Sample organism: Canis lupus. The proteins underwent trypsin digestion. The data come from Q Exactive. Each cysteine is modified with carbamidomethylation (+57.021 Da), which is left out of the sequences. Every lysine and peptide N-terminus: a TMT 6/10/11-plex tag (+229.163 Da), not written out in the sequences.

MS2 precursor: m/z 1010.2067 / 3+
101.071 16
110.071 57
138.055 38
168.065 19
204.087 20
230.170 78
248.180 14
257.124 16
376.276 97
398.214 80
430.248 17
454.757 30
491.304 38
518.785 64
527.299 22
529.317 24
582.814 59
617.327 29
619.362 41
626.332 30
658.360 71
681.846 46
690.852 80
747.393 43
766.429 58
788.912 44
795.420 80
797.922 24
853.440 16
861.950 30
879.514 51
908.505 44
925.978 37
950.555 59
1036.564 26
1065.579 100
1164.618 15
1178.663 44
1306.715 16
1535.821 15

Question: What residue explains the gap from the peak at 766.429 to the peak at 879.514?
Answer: They sit 113.085 apart, and that matches leucine or isoleucine (L/I) (residue mass 113.084).

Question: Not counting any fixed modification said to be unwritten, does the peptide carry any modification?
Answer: Yes, list deamidation on N16.

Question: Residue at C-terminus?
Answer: It is lysine (K).

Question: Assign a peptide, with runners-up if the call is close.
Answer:
1) EAVEHLQQSELTQQLN(+0.98)ALFQDK, firm, 99%

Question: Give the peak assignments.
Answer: immonium Q = 101.071, immonium H = 110.071, cleaved tag = 230.170, int QQ = 257.124, y1 = 376.276, b5^2 = 398.214, b2 = 430.248, b6^2 = 454.757, y2 = 491.304, b7^2 = 518.785, b3 = 529.317, b8^2 = 582.814, b9-H2O^2 = 617.327, y3 = 619.362, b9^2 = 626.332, b4 = 658.360, b10-H2O^2 = 681.846, b10^2 = 690.852, b11^2 = 747.393, y4 = 766.429, b12-H2O^2 = 788.912, b5 = 795.420, b12^2 = 797.922, b13-NH3^2 = 853.440, b13^2 = 861.950, y5 = 879.514, b6 = 908.505, b14^2 = 925.978, y6 = 950.555, b7 = 1036.564, y7 = 1065.579, b8 = 1164.618, y8 = 1178.663, y9 = 1306.715, y11 = 1535.821

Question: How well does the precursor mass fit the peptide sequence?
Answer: +2.1 ppm, based on a calculated m/z of 1010.2046.

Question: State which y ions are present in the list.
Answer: y1, y2, y3, y4, y5, y6, y7, y8, y9 and y11.

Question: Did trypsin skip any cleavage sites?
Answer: Count: 0.